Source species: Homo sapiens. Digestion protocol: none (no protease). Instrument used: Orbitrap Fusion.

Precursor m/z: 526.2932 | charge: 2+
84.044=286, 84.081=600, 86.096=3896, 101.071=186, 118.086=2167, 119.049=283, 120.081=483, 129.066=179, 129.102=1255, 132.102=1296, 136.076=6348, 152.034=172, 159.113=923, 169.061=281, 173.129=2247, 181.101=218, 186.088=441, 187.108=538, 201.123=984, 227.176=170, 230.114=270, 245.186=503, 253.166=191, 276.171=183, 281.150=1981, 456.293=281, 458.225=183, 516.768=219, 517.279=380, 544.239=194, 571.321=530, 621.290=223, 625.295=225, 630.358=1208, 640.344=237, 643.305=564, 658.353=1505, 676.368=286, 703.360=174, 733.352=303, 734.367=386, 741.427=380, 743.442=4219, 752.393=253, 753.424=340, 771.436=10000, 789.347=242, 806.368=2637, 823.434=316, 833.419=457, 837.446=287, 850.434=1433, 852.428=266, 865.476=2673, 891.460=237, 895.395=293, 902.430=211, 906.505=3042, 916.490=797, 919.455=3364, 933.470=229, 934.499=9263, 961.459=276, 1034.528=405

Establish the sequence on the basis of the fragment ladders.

Given a precursor m/z of 526.2932 and a charge of 2+, the neutral mass equals 1050.572 Da.

y ladder, read from the C-terminal end, beginning with water plus a proton (19.018):
y1 118.086: +99.068 = V
y2 281.150: +163.064 = Y
y? 752.393: +471.243 = unidentified residues
y? 865.476: +113.083 = L/I
From the last y ion to the intact peptide (MH+): 186.10 = possibly S + V

b ladder from the N-terminus, baseline proton = 1.007:
b2 187.108: +186.101 = possibly S + V
b4 456.293: +269.185 = possibly L/I + R
b5 571.321: +115.028 = D
b6 658.353: +87.032 = S
b7 771.436: +113.083 = L/I
b8 934.499: +163.063 = Y
End of the b ladder to MH+ - H2O: 99.07 = V

Given the precursor mass, the b ion at 456.293 and the y ion at 752.393 break bonds that are 156.10 apart: R

Combined: [gap 186.101]LRDSLYV. These steps give only the mass of each gap. L is written for L/I.

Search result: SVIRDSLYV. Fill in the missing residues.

186.101: SV, 186.100 by calculation
The whole peptide comes to 1050.571 Da, against 1050.572 measured.

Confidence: near certain, 99%
Explained peaks:
| m/z | ion |
|---|---|
| 86.096 | Imm-L/I |
| 118.086 | y1 |
| 136.076 | Imm-Y |
| 159.113 | a2 |
| 173.129 | internal SL-CO |
| 187.108 | b2 |
| 201.123 | internal SL |
| 281.150 | y2 |
| 456.293 | b4 |
| 571.321 | b5 |
| 630.358 | a6 |
| 640.344 | b6-H2O |
| 658.353 | b6 |
| 743.442 | a7 |
| 752.393 | y6 |
| 753.424 | b7-H2O |
| 771.436 | b7 |
| 865.476 | y7 |
| 906.505 | a8 |
| 916.490 | b8-H2O |
| 934.499 | b8 |